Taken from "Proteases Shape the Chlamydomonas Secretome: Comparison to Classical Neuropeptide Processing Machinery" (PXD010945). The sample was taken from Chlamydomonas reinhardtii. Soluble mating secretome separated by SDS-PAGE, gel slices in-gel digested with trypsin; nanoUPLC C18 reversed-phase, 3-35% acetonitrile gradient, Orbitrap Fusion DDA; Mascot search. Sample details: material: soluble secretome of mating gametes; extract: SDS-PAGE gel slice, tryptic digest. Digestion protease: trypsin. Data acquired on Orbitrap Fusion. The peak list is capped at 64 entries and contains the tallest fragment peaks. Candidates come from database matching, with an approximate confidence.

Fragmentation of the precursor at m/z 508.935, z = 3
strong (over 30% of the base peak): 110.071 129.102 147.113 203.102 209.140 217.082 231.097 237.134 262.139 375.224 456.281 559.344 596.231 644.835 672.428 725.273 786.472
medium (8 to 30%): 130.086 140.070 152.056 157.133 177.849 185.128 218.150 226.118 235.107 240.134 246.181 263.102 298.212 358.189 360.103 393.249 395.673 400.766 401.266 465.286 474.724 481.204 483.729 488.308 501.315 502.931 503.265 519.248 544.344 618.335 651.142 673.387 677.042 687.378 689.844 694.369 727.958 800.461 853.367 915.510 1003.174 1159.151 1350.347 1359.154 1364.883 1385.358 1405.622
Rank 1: HVDEDEKLALLDK
Probability correct: 99%
Monoisotopic mass: 1523.7831 Da
Backbone bonds with an ion: 11 of 12
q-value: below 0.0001
Source protein: Nop domain-containing protein (CHLRE_10g441400v5, A0A2K3DAI9)
Location: 79-91
Peaks accounted for: y1 = 147.113; y2 = 262.139; y3 = 375.224; y4 = 488.308; y5 = 559.344; y6 = 672.428; y7^2 = 400.766; y8^2 = 465.286; y11^2 = 644.835; y12^2 = 694.369; b2 = 237.134; b4 = 481.204; b5 = 596.231; b6 = 725.273; b7 = 853.367; b8^2 = 483.729; b9^2 = 519.248; b12^2 = 689.844; y1-H2O = 129.102; y1-NH3 = 130.086; y8-H2O^2 = 456.281; b8-H2O^2 = 474.724; a2 = 209.140; parent-H2O^3 = 502.931; int(LA-CO) = 157.133; int(LA) = 185.128; int(LAL) = 298.212; int(DED) = 360.103; imm H = 110.071; parent-H2O^3+i = 503.265
Probably mixed in: TELENVIAK, charge 2, m/z 508.78; its peaks: y2 = 218.150; b2 = 231.097; y5 = 544.344; y6 = 673.387; y7 = 786.472; y8 = 915.510